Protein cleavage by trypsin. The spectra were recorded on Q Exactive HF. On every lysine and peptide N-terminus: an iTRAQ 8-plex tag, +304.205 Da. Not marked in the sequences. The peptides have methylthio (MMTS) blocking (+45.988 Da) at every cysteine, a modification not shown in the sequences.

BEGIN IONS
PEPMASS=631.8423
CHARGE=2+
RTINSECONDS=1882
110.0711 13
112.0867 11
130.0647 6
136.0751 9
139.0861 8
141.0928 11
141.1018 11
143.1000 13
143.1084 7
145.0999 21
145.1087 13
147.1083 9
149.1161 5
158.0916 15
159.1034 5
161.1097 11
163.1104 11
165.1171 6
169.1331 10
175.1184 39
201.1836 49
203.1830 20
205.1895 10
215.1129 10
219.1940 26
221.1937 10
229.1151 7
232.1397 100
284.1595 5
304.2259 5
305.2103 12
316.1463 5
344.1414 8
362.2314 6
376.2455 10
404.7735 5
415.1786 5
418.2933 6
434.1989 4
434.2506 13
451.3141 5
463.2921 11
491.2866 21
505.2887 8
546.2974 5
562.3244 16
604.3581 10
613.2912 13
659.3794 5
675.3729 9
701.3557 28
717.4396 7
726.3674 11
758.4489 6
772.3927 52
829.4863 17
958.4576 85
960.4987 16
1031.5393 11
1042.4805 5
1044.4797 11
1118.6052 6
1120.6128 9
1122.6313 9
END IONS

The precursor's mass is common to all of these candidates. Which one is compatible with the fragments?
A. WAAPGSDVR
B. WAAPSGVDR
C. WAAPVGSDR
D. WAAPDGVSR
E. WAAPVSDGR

E, WAAPVSDGR.

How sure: secure
Matched peaks:
* 112.0867 = imm R-NH3
* 158.0916 = y1-NH3
* 175.1184 = y1
* 215.1129 = y2-NH3
* 232.1397 = y2
* 284.1595 = PVS internal
* 305.2103 = whole tag
* 434.1989 = y4
* 463.2921 = a1
* 491.2866 = b1
* 562.3244 = b2
* 613.2912 = y6-NH3
* 701.3557 = y7
* 772.3927 = y8
* 829.4863 = b5
* 1031.5393 = b7